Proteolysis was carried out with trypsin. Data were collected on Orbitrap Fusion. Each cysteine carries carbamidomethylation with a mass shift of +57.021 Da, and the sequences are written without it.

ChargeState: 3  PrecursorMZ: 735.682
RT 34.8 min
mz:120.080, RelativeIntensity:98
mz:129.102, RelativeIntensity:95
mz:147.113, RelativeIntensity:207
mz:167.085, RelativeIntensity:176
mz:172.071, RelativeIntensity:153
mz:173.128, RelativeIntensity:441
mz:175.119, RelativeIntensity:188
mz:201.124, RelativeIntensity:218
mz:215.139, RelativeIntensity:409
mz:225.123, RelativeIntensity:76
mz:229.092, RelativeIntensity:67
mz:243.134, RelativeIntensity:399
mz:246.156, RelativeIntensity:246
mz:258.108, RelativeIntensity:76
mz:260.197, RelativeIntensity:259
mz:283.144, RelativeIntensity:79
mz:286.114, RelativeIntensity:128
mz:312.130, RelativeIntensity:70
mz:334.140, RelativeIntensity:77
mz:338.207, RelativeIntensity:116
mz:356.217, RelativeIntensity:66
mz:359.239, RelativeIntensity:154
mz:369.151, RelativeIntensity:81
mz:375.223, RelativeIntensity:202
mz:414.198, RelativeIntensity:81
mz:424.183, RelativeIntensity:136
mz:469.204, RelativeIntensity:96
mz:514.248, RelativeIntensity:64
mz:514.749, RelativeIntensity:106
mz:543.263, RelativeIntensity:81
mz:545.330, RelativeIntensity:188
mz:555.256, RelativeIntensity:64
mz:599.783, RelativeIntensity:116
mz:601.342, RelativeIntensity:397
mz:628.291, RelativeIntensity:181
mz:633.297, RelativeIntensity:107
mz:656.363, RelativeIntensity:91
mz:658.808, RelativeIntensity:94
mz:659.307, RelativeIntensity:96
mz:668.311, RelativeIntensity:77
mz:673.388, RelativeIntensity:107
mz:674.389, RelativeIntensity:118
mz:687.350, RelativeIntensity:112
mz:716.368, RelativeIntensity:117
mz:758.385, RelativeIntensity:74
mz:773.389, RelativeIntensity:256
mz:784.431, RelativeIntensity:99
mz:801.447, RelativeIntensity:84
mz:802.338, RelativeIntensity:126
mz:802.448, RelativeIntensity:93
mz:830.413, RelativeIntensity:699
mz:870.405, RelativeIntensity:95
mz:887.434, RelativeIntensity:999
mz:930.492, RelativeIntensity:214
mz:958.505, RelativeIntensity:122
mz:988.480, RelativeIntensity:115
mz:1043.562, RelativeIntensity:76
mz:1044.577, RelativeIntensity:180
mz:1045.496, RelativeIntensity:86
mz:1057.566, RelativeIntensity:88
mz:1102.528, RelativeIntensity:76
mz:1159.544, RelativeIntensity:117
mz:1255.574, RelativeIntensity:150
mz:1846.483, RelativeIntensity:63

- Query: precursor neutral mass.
  The expression (m/z − 1.00728) × 3 evaluates to 2204.024 Da.

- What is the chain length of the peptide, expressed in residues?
  24 residues long.

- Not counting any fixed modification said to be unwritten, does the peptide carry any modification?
  Negative.

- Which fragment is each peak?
  y1 +R = 175.119, y2 +A = 246.156, y3 +L = 359.239, y5 +NQ = 601.342, y6 +D = 716.368, y7 +G = 773.389, y8 +G = 830.413, y9 +G = 887.434, y10 +T = 988.480, y11 +G = 1045.496, y12 +G = 1102.528, y13 +G = 1159.544, b2 +SL = 201.124, b6 = 633.297, y9-NH3 = 870.405, y11-H2O++ = 514.248, y14-H2O++ = 599.783, y15-H2O = 1255.574, y15-H2O++ = 628.291, b5-NH3 = 469.204, b8-NH3 = 802.338, a2 = 173.128, internal-NG = 172.071, internal-EL-CO = 215.139, internal-EL-H2O = 225.123, internal-GGGG = 229.092, internal-EL = 243.134, internal-NGN = 286.114, internal-FGE = 334.140, imm F = 120.080

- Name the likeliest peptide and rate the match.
  * SLNGNFGELGGGGGTGGGDNQLAR: very strong, 99%

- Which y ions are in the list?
  y1, y2, y3, y5, y6, y7, y8, y9, y10, y11, y12 and y13.

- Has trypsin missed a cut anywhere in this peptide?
  Count: 0.